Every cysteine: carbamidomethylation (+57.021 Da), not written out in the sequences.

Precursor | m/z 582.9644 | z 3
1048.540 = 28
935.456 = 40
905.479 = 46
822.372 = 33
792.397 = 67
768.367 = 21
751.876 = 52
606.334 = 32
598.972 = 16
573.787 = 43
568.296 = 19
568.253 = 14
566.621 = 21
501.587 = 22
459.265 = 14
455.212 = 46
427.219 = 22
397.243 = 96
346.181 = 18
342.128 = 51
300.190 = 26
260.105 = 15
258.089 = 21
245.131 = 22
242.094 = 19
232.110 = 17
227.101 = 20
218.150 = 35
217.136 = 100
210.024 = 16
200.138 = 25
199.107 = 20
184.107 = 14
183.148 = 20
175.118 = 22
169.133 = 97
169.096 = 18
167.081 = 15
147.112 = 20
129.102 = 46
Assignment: unassigned
Observed mass: 1745.871 Da

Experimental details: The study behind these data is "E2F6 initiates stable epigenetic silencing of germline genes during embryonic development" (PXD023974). In terms of species, the sample is from Mus musculus. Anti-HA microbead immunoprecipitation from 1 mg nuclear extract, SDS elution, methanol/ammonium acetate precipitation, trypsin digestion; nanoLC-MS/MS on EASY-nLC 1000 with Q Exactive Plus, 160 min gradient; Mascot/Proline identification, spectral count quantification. Conditions of this sample: strain: E14TG2a embryonic stem cells; material: nuclear extract; genotype: 3xHA-E2F6 expressing; treatment: anti-HA immunoprecipitation. Tandem mass spectra were obtained on Q Exactive Plus.